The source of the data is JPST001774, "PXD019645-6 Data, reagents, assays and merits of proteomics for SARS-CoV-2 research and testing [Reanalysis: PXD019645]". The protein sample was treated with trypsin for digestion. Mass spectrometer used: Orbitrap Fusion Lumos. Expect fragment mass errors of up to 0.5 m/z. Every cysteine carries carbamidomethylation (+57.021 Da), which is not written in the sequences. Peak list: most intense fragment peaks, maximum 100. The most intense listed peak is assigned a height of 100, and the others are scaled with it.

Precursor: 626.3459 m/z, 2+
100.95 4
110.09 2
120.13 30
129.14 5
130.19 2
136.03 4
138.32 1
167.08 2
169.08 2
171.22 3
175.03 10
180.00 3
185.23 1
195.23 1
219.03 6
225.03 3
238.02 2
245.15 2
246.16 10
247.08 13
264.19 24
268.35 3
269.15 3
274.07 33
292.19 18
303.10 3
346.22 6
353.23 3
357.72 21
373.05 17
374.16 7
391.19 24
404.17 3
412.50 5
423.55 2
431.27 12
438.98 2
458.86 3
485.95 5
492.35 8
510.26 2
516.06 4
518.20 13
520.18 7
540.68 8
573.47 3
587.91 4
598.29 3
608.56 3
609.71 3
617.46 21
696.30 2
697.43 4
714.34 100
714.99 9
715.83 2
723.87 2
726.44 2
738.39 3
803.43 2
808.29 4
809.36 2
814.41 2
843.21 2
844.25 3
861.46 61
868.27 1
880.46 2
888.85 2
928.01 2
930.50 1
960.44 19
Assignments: 100.95 is a1 | 120.13 is imm F | 136.03 is imm Y | 175.03 is y1 | 264.19 is a2 | 274.07 is b2-18 | 292.19 is b2 | 303.10 is y2 | 357.72 is y6^2 | 373.05 is b3-18 | 391.19 is b3 | 431.27 is y3 | 510.26 is a4 | 518.20 is y4 | 520.18 is b4-18 | 697.43 is y6-17 | 714.34 is y6 | 861.46 is y7 | 960.44 is y8
Ranked matches:
1. QYVFPVSQKR [0.99]
Modified residues: none
Elemental formula: C58H90N16O15
Monoisotopic mass: 1250.6772 Da
Precursor mass error: +0.1 ppm
Cleavages seen: 7 of 9
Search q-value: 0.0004
Observed mass: 1250.677 Da
Residues whose order the peaks leave open: Q1-Y2, P5-V6